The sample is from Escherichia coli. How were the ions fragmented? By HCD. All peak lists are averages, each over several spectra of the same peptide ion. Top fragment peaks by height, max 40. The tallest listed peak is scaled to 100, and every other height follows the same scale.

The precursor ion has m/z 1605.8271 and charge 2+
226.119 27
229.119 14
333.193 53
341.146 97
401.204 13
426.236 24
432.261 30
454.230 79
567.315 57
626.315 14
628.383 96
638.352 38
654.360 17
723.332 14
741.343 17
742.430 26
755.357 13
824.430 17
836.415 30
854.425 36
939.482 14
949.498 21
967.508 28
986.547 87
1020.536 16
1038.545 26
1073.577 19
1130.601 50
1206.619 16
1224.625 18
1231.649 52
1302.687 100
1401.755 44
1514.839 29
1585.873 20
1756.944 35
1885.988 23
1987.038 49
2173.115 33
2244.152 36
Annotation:
333.193,y2
432.261,y3
628.383,y5
742.430,y6
986.547,y8
1073.577,y9
1130.601,y10
1231.649,y11
1302.687,y12
1401.755,y13
1514.839,y14
1585.873,y15
1756.944,y17
1885.988,y18
1987.038,y19
2173.115,y20
2244.152,y21
229.119,b2
401.204,b4
626.315,b6
741.343,b7
854.425,b8
967.508,b9
1038.545,b10
1224.625,b11
723.332,b7-H2O
836.415,b8-H2O
949.498,b9-H2O
1020.536,b10-H2O
1206.619,b11-H2O
226.119,internal-PQ
341.146,internal-PQD
454.230,internal-PQDI
567.315,internal-PQDII
638.352,internal-PQDIIA
654.360,internal-PFNPVV
Likeliest peptide: VEATPQDIIAWTEGNALVATGSPFNPVVWK
Probability: 98%
Modified residues: none
Chemical formula: C148H224N36O44
Calculated monoisotopic mass: 3209.6397 Da
Bond coverage: 22 of 29
Protein's organism: Escherichia coli
Order taken from the database: V1-E2, A3-T4, P5-Q6, G14-N15, P23-F24, P26-V27, W29-K30